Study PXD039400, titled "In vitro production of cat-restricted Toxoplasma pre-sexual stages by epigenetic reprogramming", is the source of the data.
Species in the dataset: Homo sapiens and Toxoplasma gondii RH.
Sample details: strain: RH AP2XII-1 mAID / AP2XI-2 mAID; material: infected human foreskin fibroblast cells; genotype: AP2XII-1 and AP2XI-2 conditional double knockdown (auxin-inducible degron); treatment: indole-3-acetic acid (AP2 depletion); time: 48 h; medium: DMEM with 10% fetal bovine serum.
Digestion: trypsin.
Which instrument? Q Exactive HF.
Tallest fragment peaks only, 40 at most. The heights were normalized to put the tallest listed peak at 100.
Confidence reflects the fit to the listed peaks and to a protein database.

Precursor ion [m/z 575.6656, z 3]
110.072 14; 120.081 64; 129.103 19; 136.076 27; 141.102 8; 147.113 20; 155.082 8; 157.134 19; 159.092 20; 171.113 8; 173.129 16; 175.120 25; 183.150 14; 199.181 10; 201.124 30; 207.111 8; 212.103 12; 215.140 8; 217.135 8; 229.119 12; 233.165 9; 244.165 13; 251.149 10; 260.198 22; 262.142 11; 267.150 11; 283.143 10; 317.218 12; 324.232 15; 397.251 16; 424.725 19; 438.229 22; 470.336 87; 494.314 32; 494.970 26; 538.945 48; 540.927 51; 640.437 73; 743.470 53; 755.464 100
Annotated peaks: y1 +K 147.113, y2 +L 260.198, y4 +PI 470.336, y6 +GL 640.437, y7 +D 755.464, y1-18 129.103, a2 157.134, int. LPI 324.232
Best match: AIASALGSDLADGLPILK
Certainty: probable
Molecular formula: C77H133N19O25 | Species: Toxoplasma gondii | Neutral mass: 1723.975 Da